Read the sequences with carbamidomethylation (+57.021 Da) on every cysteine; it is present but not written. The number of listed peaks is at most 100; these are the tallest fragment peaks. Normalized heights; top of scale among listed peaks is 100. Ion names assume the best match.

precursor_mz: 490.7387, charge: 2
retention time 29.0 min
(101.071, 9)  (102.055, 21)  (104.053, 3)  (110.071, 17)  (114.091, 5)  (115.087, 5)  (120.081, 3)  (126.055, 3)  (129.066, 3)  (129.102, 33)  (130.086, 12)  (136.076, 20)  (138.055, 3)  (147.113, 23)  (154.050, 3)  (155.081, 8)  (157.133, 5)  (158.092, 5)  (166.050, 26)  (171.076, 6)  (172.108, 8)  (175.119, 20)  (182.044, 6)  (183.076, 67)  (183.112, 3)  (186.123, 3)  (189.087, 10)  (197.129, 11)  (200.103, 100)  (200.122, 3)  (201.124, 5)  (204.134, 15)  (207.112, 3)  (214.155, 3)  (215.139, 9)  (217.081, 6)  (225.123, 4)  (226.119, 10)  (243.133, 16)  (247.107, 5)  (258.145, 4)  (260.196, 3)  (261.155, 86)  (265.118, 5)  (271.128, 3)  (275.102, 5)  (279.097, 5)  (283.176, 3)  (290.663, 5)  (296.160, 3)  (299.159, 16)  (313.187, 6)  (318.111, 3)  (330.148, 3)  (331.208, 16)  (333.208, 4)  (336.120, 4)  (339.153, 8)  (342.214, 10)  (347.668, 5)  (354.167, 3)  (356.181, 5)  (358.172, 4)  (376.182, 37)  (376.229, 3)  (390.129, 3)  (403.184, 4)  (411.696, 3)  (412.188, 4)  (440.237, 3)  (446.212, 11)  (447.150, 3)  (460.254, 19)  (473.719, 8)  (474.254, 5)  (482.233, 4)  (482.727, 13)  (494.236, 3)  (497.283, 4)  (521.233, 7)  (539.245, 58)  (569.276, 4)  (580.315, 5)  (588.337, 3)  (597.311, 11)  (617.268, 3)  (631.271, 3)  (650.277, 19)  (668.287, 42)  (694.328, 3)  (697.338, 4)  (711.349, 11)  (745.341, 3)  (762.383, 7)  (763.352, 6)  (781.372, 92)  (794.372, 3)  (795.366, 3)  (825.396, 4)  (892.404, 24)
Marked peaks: Q immonium (101.07); E immonium (102.06); y1-H2O (129.10); y1-NH3 (130.09); Y immonium (136.08); y1 (147.11); a2 (172.11); b2-NH3 (183.08); y2-H2O (186.12); b2 (200.10); y2 (204.13); LE-CO internal (215.14); LE-H2O internal (225.12); LE internal (243.13); y3 (261.16); YD internal (279.10); b3-NH3 (296.16); b3 (313.19); YDG internal (336.12); y4-H2O (358.17); y4 (376.18); y8-H2O^2 (446.21); y5-H2O (521.23); y5 (539.25); y6-H2O (650.28); y6 (668.29); y7 (781.37); y8-NH3 (892.40)
Best hit: AQLEYDGGK, probability 99%
PTMs: none
Chemical formula: C42H65N11O16
Theoretical neutral mass: 979.4611 Da
Error: +1.8 ppm
Backbone bonds with an ion: 7 of 8
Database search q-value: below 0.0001
Source protein: FYVE, RhoGEF and PH domain-containing protein 4 (FGD4, Q96M96)
Organism: Homo sapiens
Observed mass: 979.463 Da
Order not shown by the fragments: A1-Q2

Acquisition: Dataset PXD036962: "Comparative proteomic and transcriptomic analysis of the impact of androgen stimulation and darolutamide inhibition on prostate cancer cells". The origin of the sample is Homo sapiens. Recorded for this sample: strain: VCaP; material: prostate cancer cell line. The proteins were cleaved with trypsin. Instrument: Q Exactive Plus; fragmentation: HCD.